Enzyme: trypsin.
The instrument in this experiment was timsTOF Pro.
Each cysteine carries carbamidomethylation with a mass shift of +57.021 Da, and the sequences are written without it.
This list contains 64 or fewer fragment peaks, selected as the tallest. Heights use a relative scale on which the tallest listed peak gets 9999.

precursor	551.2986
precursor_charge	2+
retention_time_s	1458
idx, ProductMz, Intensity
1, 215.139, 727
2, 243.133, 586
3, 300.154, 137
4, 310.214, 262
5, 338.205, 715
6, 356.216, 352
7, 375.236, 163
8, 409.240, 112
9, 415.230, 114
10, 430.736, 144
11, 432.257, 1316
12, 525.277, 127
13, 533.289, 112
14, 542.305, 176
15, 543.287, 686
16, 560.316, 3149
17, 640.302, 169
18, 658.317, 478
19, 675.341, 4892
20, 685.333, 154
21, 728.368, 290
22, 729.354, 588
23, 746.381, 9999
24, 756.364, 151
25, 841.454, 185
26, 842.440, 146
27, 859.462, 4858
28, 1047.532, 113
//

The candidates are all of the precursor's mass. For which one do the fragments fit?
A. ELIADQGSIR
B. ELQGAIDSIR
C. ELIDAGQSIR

A, namely ELIADQGSIR.

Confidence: 0.99
Assigned peaks: a2 215.14; b2 243.13; IAD internal 300.15; b3-H2O 338.21; b3 356.22; y3 375.24; b4-H2O 409.24; y4-NH3 415.23; y4 432.26; y5-H2O 542.31; y5-NH3 543.29; y5 560.32; y6-NH3 658.32; y6 675.34; y7-H2O 728.37; y7-NH3 729.35; y7 746.38; y8-H2O 841.45; y8-NH3 842.44; y8 859.46